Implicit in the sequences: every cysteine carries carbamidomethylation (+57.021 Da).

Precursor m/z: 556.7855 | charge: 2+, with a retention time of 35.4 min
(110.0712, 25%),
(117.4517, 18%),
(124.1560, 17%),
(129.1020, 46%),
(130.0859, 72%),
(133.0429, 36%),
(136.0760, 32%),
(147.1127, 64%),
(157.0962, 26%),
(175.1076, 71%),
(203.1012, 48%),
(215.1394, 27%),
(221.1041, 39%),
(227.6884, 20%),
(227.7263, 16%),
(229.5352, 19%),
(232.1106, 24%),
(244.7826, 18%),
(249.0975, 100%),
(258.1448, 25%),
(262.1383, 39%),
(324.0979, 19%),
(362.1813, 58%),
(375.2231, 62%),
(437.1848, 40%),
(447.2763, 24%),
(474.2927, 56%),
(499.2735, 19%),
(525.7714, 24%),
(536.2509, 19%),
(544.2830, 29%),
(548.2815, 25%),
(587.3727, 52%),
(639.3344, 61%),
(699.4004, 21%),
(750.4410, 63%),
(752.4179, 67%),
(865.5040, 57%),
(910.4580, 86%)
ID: TTCYLVIDK (99%)
Elemental formula: C49H81N11O16S
Calculated monoisotopic mass: 1111.5583 Da
Share of listed intensity explained: 53%
Protein match: Acyloxyacyl hydrolase (AOAH, P28039)
Protein's organism: Homo sapiens
Observed mass: 1111.556 Da
Order taken from the database: none
Peak annotations:
* 129.1020 = y1-H2O+
* 130.0859 = y1-NH3+
* 133.0429 = C(cam) immonium
* 136.0760 = Y immonium
* 147.1127 = y1+
* 175.1076 = a2+
* 203.1012 = b2+
* 262.1383 = y2+
* 324.0979 = internal-CY
* 375.2231 = y3+
* 437.1848 = internal-CYL
* 474.2927 = y4+
* 536.2509 = internal-CYLV
* 548.2815 = p-NH3++
* 587.3727 = y5+
* 750.4410 = y6+
* 910.4580 = y7+

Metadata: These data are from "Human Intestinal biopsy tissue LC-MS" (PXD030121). The specimen is from Homo sapiens. Recorded for this sample: material: colon biopsy tissue; clinical group: severe ulcerative colitis; treatment: none (no infliximab history). Protease: trypsin. The measurements used Orbitrap Exploris 480 as the mass spectrometer and HCD for fragmentation.